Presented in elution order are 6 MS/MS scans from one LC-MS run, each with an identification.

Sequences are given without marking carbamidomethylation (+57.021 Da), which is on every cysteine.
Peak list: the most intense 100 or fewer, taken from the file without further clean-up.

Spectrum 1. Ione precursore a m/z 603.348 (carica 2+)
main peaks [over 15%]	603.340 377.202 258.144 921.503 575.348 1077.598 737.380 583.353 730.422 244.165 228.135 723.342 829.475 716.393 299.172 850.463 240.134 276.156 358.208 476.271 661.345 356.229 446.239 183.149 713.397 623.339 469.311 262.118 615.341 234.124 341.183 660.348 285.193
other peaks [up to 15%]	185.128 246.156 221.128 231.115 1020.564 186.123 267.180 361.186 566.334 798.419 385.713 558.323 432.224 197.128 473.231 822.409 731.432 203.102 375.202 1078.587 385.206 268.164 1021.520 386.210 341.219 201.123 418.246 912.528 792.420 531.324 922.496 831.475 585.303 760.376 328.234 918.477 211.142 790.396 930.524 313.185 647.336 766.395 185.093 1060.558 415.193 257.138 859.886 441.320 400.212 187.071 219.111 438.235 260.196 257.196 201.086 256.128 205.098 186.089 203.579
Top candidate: KGVAINFVTEK
Assignment confidence: high
What each peak is: int(AI) = 185.128 | b2 = 186.123 | int(VT) = 201.123 | int(IN) = 228.135 | int(NF-CO) = 234.124 | a3 = 257.196 | y2-H2O = 258.144 | int(NF) = 262.118 | b3-H2O = 267.180 | b3-NH3 = 268.164 | y2 = 276.156 | b3 = 285.193 | int(AIN) = 299.172 | a4 = 328.234 | int(GVAI) = 341.219 | b4 = 356.229 | int(NFV) = 361.186 | int(INF) = 375.202 | y3 = 377.202 | a5 = 441.320 | int(AINF) = 446.239 | b5 = 469.311 | y4 = 476.271 | b6-NH3 = 566.334 | b6 = 583.353 | y5 = 623.339 | b7-NH3 = 713.397 | b7 = 730.422 | b7 M+1 = 731.432 | y6 = 737.380 | y7 = 850.463 | b9-H2O = 912.528 | y8 = 921.503 | y9 = 1020.564 | y10-NH3 = 1060.558 | y10 = 1077.598

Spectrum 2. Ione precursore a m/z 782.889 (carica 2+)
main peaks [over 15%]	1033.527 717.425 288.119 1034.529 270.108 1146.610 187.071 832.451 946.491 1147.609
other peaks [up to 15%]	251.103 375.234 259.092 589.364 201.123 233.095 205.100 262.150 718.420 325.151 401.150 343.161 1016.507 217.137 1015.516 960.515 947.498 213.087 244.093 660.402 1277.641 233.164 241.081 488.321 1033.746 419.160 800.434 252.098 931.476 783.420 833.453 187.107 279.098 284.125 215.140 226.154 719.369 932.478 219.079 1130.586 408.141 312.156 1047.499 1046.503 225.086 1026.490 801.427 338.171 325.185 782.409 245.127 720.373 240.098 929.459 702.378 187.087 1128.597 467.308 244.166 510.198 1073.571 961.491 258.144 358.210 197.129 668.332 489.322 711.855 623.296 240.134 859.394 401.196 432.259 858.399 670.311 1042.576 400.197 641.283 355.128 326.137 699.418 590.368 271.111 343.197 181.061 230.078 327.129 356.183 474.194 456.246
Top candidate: GETMISNDGATILSR
Assignment confidence: high
What each peak is: b2 = 187.071 | int(TI-H2O) = 197.129 | int(IS) = 201.123 | int(TM-CO) = 205.100 | int(TI) = 215.140 | int(ND) = 230.078 | int(TM) = 233.095 | int(DGA) = 244.093 | y2-NH3 = 245.127 | y2 = 262.150 | b3-H2O = 270.108 | b3-H2O M+1 = 271.111 | b3 = 288.119 | int(GATI) = 343.197 | y3-NH3 = 358.210 | y3 = 375.234 | b4-H2O = 401.150 | b4 = 419.160 | y4 = 488.321 | y4 M+1 = 489.322 | y5 = 589.364 | y5 M+1 = 590.368 | y6 = 660.402 | y7-H2O = 699.418 | y7 = 717.425 | y8 = 832.451 | y8 M+1 = 833.453 | y9-NH3 = 929.459 | y9 = 946.491 | y9 M+1 = 947.498 | y10-H2O = 1015.516 | y10-NH3 = 1016.507 | y10 = 1033.527 | y10 M+1 = 1034.529 | y11-H2O = 1128.597 | y11 = 1146.610 | y11 M+1 = 1147.609 | y12 = 1277.641

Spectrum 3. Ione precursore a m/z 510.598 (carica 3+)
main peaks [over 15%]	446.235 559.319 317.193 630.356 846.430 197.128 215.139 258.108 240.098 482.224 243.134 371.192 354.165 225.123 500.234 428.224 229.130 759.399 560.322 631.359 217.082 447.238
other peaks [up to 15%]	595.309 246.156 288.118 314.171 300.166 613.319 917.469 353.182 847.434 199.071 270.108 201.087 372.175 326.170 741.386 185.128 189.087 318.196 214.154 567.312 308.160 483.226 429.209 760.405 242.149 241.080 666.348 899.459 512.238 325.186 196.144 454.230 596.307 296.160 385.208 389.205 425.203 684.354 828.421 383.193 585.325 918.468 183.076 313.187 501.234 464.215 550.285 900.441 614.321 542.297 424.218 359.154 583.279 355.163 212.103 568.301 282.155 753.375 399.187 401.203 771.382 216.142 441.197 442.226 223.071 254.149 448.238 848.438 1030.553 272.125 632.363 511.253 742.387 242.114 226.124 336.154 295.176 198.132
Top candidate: ELEQIASEALEAAR
Assignment confidence: high
What each peak is: int(EA-H2O) = 183.076 | int(IA) = 185.128 | int(SE-CO) = 189.087 | int(SE-H2O) = 199.071 | int(EA) = 201.087 | int(QI-CO) = 214.154 | a2 = 215.139 | a2 M+1 = 216.142 | int(SE) = 217.082 | b2-H2O = 225.123 | b2-H2O M+1 = 226.124 | y2-NH3 = 229.130 | int(EQ-H2O) = 240.098 | int(QI) = 242.149 | b2 = 243.134 | y2 = 246.156 | int(EQ) = 258.108 | int(ASE-H2O) = 270.108 | int(EAA) = 272.125 | int(ASE) = 288.118 | int(EAL-H2O) = 296.160 | y3-NH3 = 300.166 | int(QIA) = 313.187 | int(EAL) = 314.171 | y3 = 317.193 | y3 M+1 = 318.196 | int(LEQ-H2O) = 353.182 | b3-H2O = 354.165 | int(ASEA) = 359.154 | int(LEQ) = 371.192 | b3 = 372.175 | int(ALEA) = 385.208 | int(IASE) = 401.203 | y4-H2O = 428.224 | y4-NH3 = 429.209 | int(EQIA) = 442.226 | y4 = 446.235 | y4 M+1 = 447.238 | y4 M+2 = 448.238 | b4-H2O = 482.224 | b4-H2O M+1 = 483.226 | b4 = 500.234 | b4 M+1 = 501.234 | y5-NH3 = 542.297 | y5 = 559.319 | y5 M+1 = 560.322 | a5 = 585.325 | b5-H2O = 595.309 | b5-H2O M+1 = 596.307 | b5 = 613.319 | b5 M+1 = 614.321 | y6 = 630.356 | y6 M+1 = 631.359 | y6 M+2 = 632.363 | b6-H2O = 666.348 | b6 = 684.354 | y7-H2O = 741.386 | y7-H2O M+1 = 742.387 | b7-H2O = 753.375 | y7 = 759.399 | y7 M+1 = 760.405 | b7 = 771.382 | y8-H2O = 828.421 | y8 = 846.430 | y8 M+1 = 847.434 | y8 M+2 = 848.438 | y9-H2O = 899.459 | y9 = 917.469 | y9 M+1 = 918.468 | y10 = 1030.553

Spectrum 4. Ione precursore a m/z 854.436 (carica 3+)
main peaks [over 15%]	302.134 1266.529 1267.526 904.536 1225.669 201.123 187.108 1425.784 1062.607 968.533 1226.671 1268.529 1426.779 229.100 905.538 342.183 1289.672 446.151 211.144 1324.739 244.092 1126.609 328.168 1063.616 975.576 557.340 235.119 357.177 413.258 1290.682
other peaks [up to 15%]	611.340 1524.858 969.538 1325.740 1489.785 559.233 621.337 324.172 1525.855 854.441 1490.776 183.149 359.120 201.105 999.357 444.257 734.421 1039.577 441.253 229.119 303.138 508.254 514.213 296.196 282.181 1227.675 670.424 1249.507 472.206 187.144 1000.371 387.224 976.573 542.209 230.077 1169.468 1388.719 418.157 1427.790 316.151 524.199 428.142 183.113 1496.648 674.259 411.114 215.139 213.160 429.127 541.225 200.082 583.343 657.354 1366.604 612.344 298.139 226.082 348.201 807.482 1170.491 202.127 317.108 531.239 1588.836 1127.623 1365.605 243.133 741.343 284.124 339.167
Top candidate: SVDISDNELVTVYSAPHIISVM[+15.9949]R
Assignment confidence: high
What each peak is: b2 = 187.108 | b3-H2O = 284.124 | int(DIS-H2O) = 298.139 | b3 = 302.134 | b3 M+1 = 303.138 | int(DIS) = 316.151 | int(SDN) = 317.108 | int(NEL-H2O) = 339.167 | int(PHI) = 348.201 | int(NEL) = 357.177 | int(DNE) = 359.120 | y4-CH4SO = 444.257 | int(SDNE) = 446.151 | int(DNEL) = 472.206 | y4 = 508.254 | y5-CH4SO = 557.340 | y5 = 621.337 | y6-CH4SO = 670.424 | y6 = 734.421 | y7-CH4SO = 807.482 | y8-CH4SO = 904.536 | y8-CH4SO M+1 = 905.538 | y8 = 968.533 | y8 M+1 = 969.538 | y9-CH4SO = 975.576 | y9-CH4SO M+1 = 976.573 | y9 = 1039.577 | y10-CH4SO = 1062.607 | y10-CH4SO M+1 = 1063.616 | y10 = 1126.609 | y11-CH4SO = 1225.669 | y11-CH4SO M+1 = 1226.671 | y11-CH4SO M+2 = 1227.675 | y11 = 1289.672 | y11 M+1 = 1290.682 | y12-CH4SO = 1324.739 | y12-CH4SO M+1 = 1325.740 | y12 = 1388.719 | y13-CH4SO = 1425.784 | y13-CH4SO M+1 = 1426.779 | y13-CH4SO M+2 = 1427.790 | y13 = 1489.785 | y13 M+1 = 1490.776 | y14-CH4SO = 1524.858 | y14-CH4SO M+1 = 1525.855 | y14 = 1588.836
Likely co-fragmented peptide: LPMVPGLSCGEEMMR (2+), giving b2 = 211.144 | b3 = 342.183 | b4 = 441.253 | y10 = 1169.468 | y11 = 1266.529

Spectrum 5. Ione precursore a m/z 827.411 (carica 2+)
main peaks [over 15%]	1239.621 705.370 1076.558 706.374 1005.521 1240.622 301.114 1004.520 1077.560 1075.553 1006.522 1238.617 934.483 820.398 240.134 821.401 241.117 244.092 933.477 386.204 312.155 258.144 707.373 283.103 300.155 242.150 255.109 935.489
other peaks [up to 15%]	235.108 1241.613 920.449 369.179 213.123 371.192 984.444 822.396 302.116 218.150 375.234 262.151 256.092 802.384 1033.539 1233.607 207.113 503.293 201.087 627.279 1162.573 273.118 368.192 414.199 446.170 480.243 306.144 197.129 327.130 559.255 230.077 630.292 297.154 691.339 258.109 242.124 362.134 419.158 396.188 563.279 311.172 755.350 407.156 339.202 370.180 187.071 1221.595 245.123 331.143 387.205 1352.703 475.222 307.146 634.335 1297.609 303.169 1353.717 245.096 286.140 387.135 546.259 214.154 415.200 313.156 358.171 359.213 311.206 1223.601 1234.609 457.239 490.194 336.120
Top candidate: GLSVAELTQQM[+15.9949]FDAK
Assignment confidence: fairly high
What each peak is: y2 = 218.150 | b3-H2O = 240.134 | b3 = 258.144 | b4-H2O = 339.202 | y4 = 480.243 | y5-CH4SO = 563.279 | y5 = 627.279 | y6-CH4SO = 691.339 | y6 = 755.350 | y8-CH4SO = 920.449 | y8 = 984.444 | y10-CH4SO = 1162.573 | y11-CH4SO = 1233.607 | y11-CH4SO M+1 = 1234.609 | y11 = 1297.609

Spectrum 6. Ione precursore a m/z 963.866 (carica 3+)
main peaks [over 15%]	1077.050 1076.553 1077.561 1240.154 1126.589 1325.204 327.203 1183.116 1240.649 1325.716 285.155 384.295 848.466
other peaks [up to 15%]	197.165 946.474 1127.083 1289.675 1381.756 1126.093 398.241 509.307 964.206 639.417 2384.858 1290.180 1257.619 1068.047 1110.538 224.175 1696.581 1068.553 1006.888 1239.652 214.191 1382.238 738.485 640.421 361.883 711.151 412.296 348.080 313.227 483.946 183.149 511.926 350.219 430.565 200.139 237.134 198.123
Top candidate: KLAVNLVPFPRLHFFMMGFAPLTSR
Assignment confidence: fairly high
What each peak is: a2 = 214.191 | b2-H2O = 224.175 | int(AVN) = 285.155 | b3 = 313.227 | int(VNL) = 327.203 | a4 = 384.295 | int(LAVN) = 398.241 | b4 = 412.296 | b5-NH3 = 509.307 | b6 = 639.417 | b6 M+1 = 640.421 | b7 = 738.485 | y8 = 848.466 | y18-NH3^2+ = 1068.047 | y18-NH3^2+ M+1 = 1068.553 | y18^2+ = 1076.553 | y18^2+ M+1 = 1077.050 | y18^2+ M+2 = 1077.561 | y10 = 1110.538 | y19^2+ = 1126.093 | y21^2+ = 1239.652 | y11 = 1257.619

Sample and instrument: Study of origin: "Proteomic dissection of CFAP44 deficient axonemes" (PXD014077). Sample organism: Leishmania mexicana MHOM/GT/2001/U1103. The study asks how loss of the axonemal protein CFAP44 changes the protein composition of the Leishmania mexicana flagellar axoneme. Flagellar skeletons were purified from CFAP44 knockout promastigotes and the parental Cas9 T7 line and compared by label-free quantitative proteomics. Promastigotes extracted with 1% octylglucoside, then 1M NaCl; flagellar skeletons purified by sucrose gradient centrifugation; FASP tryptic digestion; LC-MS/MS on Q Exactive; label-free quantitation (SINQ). Experimental condition: strain: MHOM/GT/2001/U1103 Cas9 T7; material: flagellar skeletons (axonemes) of promastigotes; genotype: parental (Cas9 T7); extract: detergent- and salt-insoluble flagellar skeleton fraction. The digest was prepared with trypsin. The peptide ions were fragmented by HCD; the mass spectrometer was Q Exactive.